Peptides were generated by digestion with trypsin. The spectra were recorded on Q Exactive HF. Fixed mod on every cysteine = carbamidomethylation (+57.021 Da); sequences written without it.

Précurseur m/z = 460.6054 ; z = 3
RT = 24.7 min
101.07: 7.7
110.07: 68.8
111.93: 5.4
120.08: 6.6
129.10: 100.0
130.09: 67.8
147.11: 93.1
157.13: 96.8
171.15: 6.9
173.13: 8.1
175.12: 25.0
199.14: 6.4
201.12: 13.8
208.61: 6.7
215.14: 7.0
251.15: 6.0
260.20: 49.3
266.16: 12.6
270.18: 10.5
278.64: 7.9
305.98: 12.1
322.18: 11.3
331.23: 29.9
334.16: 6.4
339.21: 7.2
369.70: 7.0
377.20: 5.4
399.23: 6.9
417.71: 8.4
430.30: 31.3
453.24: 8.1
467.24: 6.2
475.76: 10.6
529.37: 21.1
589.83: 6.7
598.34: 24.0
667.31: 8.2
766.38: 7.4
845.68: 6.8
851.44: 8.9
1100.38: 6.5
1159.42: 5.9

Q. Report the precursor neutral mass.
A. Computed: 1378.794 Da. Method: (m/z − 1.00728) × 3.

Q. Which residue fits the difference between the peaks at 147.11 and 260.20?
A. The observed gap, 113.09, agrees with the residue mass of leucine or isoleucine (L/I), 113.08.

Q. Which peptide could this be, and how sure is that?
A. AIHKESGQVVAIK (99%)

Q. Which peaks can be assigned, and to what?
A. {"imm. Q": 101.07, "imm. H": 110.07, "y1-H2O": 129.10, "y1-NH3": 130.09, "y1": 147.11, "a2": 157.13, "internal VV-CO": 171.15, "internal VV": 199.14, "y2": 260.20, "internal HK": 266.16, "internal VVA": 270.18, "b3": 322.18, "y3": 331.23, "y11+++": 399.23, "b8-NH3++": 417.71, "y4": 430.30, "b9-NH3++": 467.24, "y5": 529.37, "y11-NH3++": 589.83, "y11++": 598.34, "b8": 851.44}